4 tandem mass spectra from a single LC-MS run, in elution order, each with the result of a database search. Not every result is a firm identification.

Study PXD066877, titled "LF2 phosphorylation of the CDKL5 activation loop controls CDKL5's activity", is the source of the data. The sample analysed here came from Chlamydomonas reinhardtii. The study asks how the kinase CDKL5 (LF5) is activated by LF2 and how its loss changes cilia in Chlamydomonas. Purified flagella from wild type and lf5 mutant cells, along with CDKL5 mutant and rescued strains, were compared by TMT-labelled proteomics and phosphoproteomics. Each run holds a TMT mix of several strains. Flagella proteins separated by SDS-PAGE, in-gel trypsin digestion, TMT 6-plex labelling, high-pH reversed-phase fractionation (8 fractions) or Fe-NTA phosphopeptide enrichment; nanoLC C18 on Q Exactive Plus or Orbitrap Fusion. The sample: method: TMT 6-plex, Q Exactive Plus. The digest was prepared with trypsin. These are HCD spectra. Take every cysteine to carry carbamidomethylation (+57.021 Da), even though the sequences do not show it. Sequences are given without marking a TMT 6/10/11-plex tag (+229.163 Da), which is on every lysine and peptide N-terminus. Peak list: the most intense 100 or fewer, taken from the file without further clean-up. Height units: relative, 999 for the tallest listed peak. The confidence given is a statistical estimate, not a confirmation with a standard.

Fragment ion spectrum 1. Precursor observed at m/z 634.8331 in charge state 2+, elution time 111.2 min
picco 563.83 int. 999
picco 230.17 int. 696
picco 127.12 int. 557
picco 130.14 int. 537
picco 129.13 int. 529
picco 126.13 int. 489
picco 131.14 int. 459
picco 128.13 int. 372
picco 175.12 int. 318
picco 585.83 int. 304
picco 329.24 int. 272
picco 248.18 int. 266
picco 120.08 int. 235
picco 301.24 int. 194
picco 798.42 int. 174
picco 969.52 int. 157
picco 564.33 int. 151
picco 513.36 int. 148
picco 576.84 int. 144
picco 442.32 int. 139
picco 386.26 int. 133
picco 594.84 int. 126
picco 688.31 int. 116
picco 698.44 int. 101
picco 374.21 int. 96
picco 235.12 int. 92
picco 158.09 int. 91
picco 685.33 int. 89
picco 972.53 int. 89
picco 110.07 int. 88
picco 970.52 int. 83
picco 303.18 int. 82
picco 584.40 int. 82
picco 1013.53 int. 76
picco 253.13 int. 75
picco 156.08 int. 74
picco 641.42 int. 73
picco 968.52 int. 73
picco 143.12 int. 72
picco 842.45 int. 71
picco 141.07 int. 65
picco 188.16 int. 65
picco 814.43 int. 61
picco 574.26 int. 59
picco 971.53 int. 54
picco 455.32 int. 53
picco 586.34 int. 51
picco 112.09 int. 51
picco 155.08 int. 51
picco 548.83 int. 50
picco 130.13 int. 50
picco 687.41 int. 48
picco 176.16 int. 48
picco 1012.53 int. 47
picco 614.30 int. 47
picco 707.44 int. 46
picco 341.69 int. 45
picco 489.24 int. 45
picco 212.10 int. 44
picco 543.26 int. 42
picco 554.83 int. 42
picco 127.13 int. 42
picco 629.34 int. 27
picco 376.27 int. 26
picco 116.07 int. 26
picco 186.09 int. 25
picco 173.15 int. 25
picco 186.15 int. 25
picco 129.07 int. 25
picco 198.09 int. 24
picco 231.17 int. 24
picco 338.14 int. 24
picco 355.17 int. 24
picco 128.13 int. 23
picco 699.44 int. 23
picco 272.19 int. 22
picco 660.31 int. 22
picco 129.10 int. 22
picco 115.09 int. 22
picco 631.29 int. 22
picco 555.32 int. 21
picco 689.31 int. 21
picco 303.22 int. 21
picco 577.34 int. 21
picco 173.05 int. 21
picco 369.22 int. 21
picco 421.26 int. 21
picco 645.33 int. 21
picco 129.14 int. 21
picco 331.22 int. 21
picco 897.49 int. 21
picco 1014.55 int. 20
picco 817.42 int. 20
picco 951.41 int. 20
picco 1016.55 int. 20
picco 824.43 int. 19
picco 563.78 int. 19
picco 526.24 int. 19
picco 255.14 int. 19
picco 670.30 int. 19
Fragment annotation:
| m/z | ion |
|---|---|
| 112.09 | immonium R-NH3 |
| 126.13 | tag reporter |
| 127.12 | tag reporter |
| 127.13 | tag reporter |
| 128.13 | tag reporter |
| 128.13 | tag reporter |
| 129.13 | tag reporter |
| 129.14 | tag reporter |
| 130.13 | tag reporter |
| 130.14 | tag reporter |
| 131.14 | tag reporter |
| 158.09 | y1-NH3 |
| 175.12 | y1 |
| 186.09 | int. AGG |
| 230.17 | tag ion |
| 231.17 | tag ion iso1 |
| 301.24 | a1 |
| 303.18 | y2 |
| 329.24 | b1 |
| 442.32 | b2 |
| 513.36 | b3 |
| 584.40 | b4 |
| 641.42 | b5 |
| 698.44 | b6 |
| 699.44 | b6 iso1 |
| 842.45 | y9-H3PO4 |
Sequence: VLAAGGTS(+79.97)QR
Chance of being right: 0.75
Other candidates: VLAAGGT(+79.97)SQR - 0.25

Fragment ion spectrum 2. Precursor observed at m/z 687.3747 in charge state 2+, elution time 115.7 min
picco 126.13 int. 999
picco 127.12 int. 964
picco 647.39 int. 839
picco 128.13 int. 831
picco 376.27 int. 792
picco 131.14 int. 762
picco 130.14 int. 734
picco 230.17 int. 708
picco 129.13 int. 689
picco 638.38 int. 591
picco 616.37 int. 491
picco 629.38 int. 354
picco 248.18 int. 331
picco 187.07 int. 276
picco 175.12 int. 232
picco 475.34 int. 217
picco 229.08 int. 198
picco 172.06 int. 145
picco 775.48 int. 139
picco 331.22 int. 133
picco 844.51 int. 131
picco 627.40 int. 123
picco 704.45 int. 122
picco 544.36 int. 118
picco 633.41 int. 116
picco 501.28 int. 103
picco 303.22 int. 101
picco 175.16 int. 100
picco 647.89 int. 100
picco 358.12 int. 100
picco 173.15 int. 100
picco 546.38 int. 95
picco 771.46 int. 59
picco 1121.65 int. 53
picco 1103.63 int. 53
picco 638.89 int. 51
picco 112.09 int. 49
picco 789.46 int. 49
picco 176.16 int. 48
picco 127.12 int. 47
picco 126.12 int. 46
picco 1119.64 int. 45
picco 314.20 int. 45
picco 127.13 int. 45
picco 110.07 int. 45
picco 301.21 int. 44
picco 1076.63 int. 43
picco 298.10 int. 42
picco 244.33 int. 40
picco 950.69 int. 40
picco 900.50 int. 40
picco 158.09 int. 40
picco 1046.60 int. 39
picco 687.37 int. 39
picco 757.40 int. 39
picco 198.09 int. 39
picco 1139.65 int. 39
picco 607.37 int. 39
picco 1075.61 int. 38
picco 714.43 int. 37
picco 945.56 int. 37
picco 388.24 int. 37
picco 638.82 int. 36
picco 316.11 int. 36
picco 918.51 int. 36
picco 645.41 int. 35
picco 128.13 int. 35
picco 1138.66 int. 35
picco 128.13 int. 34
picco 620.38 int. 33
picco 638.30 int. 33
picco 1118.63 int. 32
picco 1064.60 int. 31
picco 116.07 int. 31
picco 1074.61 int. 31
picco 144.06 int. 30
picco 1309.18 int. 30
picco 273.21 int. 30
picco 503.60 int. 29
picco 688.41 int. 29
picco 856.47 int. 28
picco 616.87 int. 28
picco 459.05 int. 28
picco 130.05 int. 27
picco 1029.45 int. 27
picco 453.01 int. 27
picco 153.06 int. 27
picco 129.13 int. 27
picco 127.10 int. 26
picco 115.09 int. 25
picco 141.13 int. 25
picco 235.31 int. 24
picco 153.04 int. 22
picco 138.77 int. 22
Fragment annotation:
| m/z | ion |
|---|---|
| 126.12 | tag reporter |
| 126.13 | tag reporter |
| 127.12 | tag reporter |
| 127.12 | tag reporter |
| 127.13 | tag reporter |
| 128.13 | tag reporter |
| 128.13 | tag reporter |
| 128.13 | tag reporter |
| 129.13 | tag reporter |
| 129.13 | tag reporter |
| 130.14 | tag reporter |
| 131.14 | tag reporter |
| 230.17 | tag ion |
| 303.22 | a1 |
| 331.22 | b1 |
| 376.27 | y1 |
| 475.34 | y2 |
| 501.28 | b3-H3PO4 |
| 546.38 | y3 |
| 633.41 | y4 |
| 638.38 | precursor-H3PO4++ |
| 638.89 | precursor-H3PO4++ iso1 |
| 687.37 | precursor++ |
| 704.45 | y5 |
| 775.48 | y6 |
| 844.51 | y7-H3PO4 |
| 900.50 | b8-H3PO4 |
| 945.56 | y8-H3PO4 |
Sequence: TTS(+79.97)AASAVK
Chance of being right: 0.90
Other candidates: TT(+79.97)SAASAVK - 0.10

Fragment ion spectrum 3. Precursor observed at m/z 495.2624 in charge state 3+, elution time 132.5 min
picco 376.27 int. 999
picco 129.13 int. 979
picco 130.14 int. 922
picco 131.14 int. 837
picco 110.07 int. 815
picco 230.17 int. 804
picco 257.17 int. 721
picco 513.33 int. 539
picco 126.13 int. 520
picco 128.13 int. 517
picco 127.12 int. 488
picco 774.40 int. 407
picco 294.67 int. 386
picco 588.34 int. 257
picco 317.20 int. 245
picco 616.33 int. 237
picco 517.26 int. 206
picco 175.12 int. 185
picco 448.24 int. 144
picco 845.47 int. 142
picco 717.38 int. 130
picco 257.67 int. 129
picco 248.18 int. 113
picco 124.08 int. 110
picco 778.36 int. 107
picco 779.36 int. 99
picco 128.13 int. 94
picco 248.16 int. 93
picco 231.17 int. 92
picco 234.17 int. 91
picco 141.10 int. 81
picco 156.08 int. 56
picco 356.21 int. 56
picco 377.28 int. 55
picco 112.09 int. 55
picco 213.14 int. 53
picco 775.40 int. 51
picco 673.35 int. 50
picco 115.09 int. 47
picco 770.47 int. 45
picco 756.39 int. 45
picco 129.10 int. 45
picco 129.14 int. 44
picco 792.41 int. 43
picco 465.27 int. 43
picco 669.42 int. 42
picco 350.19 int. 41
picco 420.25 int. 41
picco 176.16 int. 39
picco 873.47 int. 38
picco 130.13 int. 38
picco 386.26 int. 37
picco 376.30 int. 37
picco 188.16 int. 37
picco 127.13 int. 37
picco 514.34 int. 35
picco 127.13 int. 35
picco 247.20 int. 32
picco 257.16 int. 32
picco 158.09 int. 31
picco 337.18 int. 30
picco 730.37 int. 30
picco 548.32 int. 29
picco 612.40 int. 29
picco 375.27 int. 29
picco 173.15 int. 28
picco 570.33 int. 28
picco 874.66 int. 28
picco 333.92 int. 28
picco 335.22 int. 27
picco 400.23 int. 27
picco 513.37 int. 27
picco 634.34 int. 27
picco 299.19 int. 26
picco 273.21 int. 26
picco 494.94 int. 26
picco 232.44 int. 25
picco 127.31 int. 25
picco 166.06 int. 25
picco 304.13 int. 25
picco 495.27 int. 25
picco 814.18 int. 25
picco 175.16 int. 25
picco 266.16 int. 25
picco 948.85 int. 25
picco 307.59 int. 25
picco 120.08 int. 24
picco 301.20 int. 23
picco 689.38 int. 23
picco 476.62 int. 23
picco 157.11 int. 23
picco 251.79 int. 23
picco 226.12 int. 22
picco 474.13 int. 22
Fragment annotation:
| m/z | ion |
|---|---|
| 110.07 | immonium H |
| 126.13 | tag reporter |
| 127.12 | tag reporter |
| 127.13 | tag reporter |
| 127.13 | tag reporter |
| 128.13 | tag reporter |
| 128.13 | tag reporter |
| 129.13 | tag reporter |
| 129.14 | tag reporter |
| 130.13 | tag reporter |
| 130.14 | tag reporter |
| 131.14 | tag reporter |
| 230.17 | tag ion |
| 231.17 | tag ion iso1 |
| 257.17 | y2++ |
| 257.67 | y2++ iso1 |
| 317.20 | b1 |
| 335.22 | y4++ |
| 376.27 | y1 |
| 377.28 | y1 iso1 |
| 420.25 | a2 |
| 448.24 | b2 |
| 513.33 | y2 |
| 514.34 | y2 iso1 |
| 517.26 | b3-H3PO4 |
| 612.40 | y3 |
| 616.33 | b4-H3PO4 |
| 669.42 | y4 |
| 717.38 | b5-H3PO4 |
| 770.47 | y5 |
| 774.40 | b6-H3PO4 |
| 775.40 | b6-H3PO4 iso1 |
| 873.47 | b7-H3PO4 |
Sequence: SMS(+79.97)VTGVHK
Chance of being right: 0.95

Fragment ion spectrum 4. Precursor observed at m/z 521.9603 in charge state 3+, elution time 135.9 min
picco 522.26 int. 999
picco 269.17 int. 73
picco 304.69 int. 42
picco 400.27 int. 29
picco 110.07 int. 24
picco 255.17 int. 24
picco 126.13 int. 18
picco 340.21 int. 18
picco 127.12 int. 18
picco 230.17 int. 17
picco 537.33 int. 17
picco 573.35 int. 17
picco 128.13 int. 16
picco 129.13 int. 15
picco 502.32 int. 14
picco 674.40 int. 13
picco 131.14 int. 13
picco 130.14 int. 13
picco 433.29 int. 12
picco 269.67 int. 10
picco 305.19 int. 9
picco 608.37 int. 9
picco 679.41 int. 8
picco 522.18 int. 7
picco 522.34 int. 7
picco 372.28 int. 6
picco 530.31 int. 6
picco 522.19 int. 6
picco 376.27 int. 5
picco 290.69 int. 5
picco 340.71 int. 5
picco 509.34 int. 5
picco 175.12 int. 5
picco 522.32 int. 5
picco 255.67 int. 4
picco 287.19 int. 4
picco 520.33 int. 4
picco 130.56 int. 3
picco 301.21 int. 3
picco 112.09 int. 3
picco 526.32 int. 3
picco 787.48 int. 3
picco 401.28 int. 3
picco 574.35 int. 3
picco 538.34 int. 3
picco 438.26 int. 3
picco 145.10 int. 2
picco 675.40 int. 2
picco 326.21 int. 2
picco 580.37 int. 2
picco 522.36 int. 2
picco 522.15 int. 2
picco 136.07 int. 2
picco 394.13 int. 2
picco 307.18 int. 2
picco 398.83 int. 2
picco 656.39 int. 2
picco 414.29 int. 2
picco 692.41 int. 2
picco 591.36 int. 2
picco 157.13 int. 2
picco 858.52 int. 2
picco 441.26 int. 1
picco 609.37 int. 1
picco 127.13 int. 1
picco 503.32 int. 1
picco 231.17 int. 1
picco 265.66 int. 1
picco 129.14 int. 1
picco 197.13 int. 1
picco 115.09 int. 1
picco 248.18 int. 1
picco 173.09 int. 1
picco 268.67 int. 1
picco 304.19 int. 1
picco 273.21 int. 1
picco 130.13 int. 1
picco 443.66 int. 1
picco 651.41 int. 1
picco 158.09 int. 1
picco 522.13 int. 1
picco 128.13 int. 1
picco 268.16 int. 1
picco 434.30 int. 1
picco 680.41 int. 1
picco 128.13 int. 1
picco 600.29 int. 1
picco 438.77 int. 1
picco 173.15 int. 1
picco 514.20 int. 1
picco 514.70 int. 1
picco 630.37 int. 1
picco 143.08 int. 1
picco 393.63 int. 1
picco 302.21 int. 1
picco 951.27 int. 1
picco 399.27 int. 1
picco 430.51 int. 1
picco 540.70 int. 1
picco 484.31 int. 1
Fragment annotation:
| m/z | ion |
|---|---|
| 110.07 | immonium H |
| 115.09 | int. AA-CO |
| 126.13 | tag reporter |
| 127.12 | tag reporter |
| 127.13 | tag reporter |
| 128.13 | tag reporter |
| 128.13 | tag reporter |
| 128.13 | tag reporter |
| 129.13 | tag reporter |
| 129.14 | tag reporter |
| 130.13 | tag reporter |
| 130.14 | tag reporter |
| 131.14 | tag reporter |
| 143.08 | int. AA |
| 230.17 | tag ion |
| 231.17 | tag ion iso1 |
| 269.17 | b3++ |
| 269.67 | b3++ iso1 |
| 287.19 | b1 |
| 304.69 | b4++ |
| 305.19 | b4++ iso1 |
| 340.21 | b5++ |
| 340.71 | b5++ iso1 |
| 372.28 | a2 |
| 376.27 | y1 |
| 400.27 | b2 |
| 401.28 | b2 iso1 |
| 433.29 | y2 |
| 434.30 | y2 iso1 |
| 438.26 | b7-H3PO4++ |
| 438.77 | b7-H3PO4++ iso1 |
| 502.32 | y3-H2O |
| 503.32 | y3-H2O iso1 |
| 509.34 | a3 |
| 520.33 | y3 |
| 537.33 | b3 |
| 538.34 | b3 iso1 |
| 573.35 | y4-H2O |
| 574.35 | y4-H2O iso1 |
| 580.37 | a4 |
| 591.36 | y4 |
| 608.37 | b4 |
| 609.37 | b4 iso1 |
| 651.41 | a5 |
| 674.40 | y5-H3PO4 |
| 675.40 | y5-H3PO4 iso1 |
| 679.41 | b5 |
| 680.41 | b5 iso1 |
| 787.48 | y6-H3PO4 |
| 858.52 | y7-H3PO4 |
Sequence: GLHAALT(+79.97)ASGK
Chance of being right: 0.95